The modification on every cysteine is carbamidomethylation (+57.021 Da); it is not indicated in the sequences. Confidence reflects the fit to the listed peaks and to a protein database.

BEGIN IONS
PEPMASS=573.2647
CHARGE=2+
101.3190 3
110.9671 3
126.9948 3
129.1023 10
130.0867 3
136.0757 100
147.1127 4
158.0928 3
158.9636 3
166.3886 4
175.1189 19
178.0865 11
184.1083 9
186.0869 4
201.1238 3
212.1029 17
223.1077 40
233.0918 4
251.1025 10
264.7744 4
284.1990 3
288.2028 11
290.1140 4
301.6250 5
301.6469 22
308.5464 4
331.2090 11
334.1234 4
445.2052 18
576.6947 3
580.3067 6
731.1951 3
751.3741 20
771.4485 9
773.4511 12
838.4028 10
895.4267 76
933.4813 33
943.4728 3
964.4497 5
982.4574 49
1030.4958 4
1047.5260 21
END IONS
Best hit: YSGSGNYELR (very high)
PTMs: none
Chemical formula: C49H72N14O18
Error: -0.0 ppm
Intensity explained: 60%
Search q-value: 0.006
Labelled peaks:
175.1189,y1
288.2028,y2
580.3067,y4
751.3741,y6
838.4028,y7
895.4267,y8
982.4574,y9
251.1025,b2
158.0928,y1-NH3
964.4497,y9-H2O
233.0918,b2-H2O
290.1140,b3-H2O
223.1077,a2
136.0757,imm. Y

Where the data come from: Protease: trypsin. Analysis was carried out on Q Exactive HF-X. Processing: isotope clusters collapsed and converted to charge 1; other peaks left as measured.